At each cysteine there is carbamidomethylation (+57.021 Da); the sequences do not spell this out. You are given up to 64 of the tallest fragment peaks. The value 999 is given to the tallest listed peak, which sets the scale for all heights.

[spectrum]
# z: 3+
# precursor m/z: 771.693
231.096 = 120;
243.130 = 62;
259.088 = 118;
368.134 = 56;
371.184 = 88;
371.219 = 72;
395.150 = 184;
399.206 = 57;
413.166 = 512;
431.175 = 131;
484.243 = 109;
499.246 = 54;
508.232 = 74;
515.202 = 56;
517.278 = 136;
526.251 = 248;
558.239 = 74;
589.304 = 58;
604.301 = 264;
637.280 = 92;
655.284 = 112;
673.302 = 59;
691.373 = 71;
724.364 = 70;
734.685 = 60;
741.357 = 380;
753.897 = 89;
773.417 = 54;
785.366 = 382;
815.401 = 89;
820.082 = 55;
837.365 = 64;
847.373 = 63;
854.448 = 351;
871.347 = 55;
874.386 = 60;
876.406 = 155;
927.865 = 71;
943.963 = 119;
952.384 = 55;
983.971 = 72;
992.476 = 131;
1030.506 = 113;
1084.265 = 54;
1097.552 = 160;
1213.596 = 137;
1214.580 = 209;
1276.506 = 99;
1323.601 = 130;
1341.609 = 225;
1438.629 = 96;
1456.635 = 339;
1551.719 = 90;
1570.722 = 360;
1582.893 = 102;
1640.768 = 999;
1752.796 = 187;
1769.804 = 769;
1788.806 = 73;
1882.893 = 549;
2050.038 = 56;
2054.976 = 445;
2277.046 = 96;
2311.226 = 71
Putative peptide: EEATLEALDEN[+0.9840]GWLHSGDIGR (0.95)
Modified residues: deamidation on N11
Molecular formula: C98H149N27O38
Calculated monoisotopic mass: 2312.0557 Da
Explained intensity: 69%
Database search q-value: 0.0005
Protein: Long-chain-fatty-acid--CoA ligase ACSBG2 (Acsbg2, Q2XU92)
Organism: Mus musculus
Stretches of unproven order: E10-N11, G12-W13, G17-R21
Ion assignments: 1640.768 y15; 1769.804 y16; 1882.893 y17; 413.166 b4-H2O; 2054.976 y19; 785.366 y14²⁺; 741.357 y7; 854.448 y8; 1456.635 y13; 604.301 y6; 526.251 b5-H2O; 1341.609 y12; 1752.796 y16-NH3; 1097.552 y10; 876.406 y16-H2O²⁺; 517.278 y5; 431.175 b4; 992.476 y18²⁺; 1323.601 y12-H2O; 231.096 a2; 259.088 b2; 655.284 b6-H2O; 1438.629 y13-H2O; 1551.719 y14-H2O; 371.184 y7²⁺; 983.971 y18-NH3²⁺; 673.302 b6

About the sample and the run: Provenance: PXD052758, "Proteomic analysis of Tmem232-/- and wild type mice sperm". This one is from Mus musculus. Sample details: material: sperm from caudal epididymis; time: 8 weeks old; multiplexed genotypes: Tmem232 knockout and wild type. Protease for the digest: trypsin. These spectra were measured on timsTOF Pro. Processing: isotope clusters collapsed and converted to charge 1; other peaks left as measured.